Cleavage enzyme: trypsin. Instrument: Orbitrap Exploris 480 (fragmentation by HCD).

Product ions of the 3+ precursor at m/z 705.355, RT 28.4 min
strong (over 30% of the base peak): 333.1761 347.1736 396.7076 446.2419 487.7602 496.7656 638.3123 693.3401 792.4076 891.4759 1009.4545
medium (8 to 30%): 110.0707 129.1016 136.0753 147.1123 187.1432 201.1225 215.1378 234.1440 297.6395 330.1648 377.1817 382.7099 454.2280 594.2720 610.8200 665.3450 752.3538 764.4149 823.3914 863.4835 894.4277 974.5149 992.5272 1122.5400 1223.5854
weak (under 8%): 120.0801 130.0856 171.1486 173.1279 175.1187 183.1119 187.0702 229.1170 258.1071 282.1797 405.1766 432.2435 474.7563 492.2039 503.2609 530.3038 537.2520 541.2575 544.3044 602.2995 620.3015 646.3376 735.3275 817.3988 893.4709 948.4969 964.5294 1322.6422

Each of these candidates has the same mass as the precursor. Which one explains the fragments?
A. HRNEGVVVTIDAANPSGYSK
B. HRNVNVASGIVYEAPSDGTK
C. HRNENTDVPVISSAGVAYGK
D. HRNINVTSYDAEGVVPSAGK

A, which is HRNEGVVVTIDAANPSGYSK.

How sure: 99%
Fragment annotation:
147.1123  y1
234.1440  y2
454.2280  y4
541.2575  y5
638.3123  y6
752.3538  y7
823.3914  y8
894.4277  y9
1009.4545  y10
1122.5400  y11
1223.5854  y12
1322.6422  y13
537.2520  b4
594.2720  b5
297.6395  b5(2+)
693.3401  b6
347.1736  b6(2+)
792.4076  b7
396.7076  b7(2+)
891.4759  b8
446.2419  b8(2+)
992.5272  b9
496.7656  b9(2+)
610.8200  b11(2+)
646.3376  b12(2+)
129.1016  y1-18
130.0856  y1-17
620.3015  y6-18
735.3275  y7-17
974.5149  b9-18
487.7602  b9-18(2+)
544.3044  b10-18(2+)
665.3450  a6
764.4149  a7
863.4835  a8
964.5294  a9
173.1279  VT-28 internal
183.1119  VT-18 internal
187.0702  EG internal
187.1432  TI-28 internal
201.1225  VT internal
215.1378  TI internal
229.1170  ID internal
258.1071  DAA internal
330.1648  TID internal
405.1766  PSGY internal
492.2039  PSGYS internal
110.0707  immonium H
136.0753  immonium Y